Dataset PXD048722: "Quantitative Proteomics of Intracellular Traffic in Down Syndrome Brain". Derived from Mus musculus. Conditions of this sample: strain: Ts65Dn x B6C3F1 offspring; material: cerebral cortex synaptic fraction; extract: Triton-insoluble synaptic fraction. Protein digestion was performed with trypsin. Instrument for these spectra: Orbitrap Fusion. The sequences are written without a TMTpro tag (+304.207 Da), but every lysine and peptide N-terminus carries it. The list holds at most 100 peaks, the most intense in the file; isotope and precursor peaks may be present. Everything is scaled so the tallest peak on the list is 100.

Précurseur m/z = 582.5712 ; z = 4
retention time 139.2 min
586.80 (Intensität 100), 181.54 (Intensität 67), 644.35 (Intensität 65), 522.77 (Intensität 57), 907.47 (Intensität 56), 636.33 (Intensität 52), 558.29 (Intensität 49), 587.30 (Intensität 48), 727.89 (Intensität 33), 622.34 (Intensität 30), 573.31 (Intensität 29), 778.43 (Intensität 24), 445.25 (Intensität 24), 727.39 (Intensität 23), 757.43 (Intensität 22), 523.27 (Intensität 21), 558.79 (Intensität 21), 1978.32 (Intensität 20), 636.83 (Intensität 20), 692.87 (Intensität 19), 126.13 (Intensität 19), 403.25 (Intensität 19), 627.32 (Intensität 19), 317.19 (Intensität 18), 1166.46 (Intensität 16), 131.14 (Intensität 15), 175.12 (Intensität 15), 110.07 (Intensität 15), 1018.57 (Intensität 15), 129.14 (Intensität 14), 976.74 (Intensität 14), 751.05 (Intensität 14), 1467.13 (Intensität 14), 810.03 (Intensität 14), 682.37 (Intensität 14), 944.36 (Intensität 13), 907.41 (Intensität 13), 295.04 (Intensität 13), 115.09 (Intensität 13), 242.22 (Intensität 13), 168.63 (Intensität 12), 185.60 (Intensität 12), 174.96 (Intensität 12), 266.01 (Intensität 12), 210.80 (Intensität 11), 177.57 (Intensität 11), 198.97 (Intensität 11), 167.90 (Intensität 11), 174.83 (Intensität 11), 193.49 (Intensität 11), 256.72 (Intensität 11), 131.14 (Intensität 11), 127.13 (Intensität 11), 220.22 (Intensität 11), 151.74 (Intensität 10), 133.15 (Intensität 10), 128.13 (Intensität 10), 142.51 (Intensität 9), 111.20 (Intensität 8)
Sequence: GTLSDEHAGVISVLAQQAAR
Certainty: almost certain, 99%
Mods: only the fixed ones
Chemical formula: C93[13C]7H168N28[15N]2O33
Calculated monoisotopic mass: 2326.2566 Da
Intensity explained: 66%
Taxon: Mus musculus
Observed mass: 2326.256 Da
Residues the ladder does not order: G1-T2, L3-D5, S12-V13
Labelled peaks: 175.12 y1+, 317.19 y3+, 445.25 y4+, 573.31 y5+, 644.35 y6+, 757.43 y7+, 622.34 y18+++, 778.43 b5+, 907.47 b6+, 522.77 b7++, 558.29 b8++, 586.80 b9++, 636.33 b10++, 692.87 b11++, 627.32 y6-NH3+, 727.39 b12-H2O++, 110.07 immonium H, 126.13 tag reporter, 127.13 tag reporter, 128.13 tag reporter, 129.14 tag reporter, 131.14 tag reporter, 131.14 tag reporter, 133.15 tag reporter, 523.27 b7++ 13C, 558.79 b8++ 13C, 587.30 b9++ 13C, 636.83 b10++ 13C, 727.89 b12-H2O++ 13C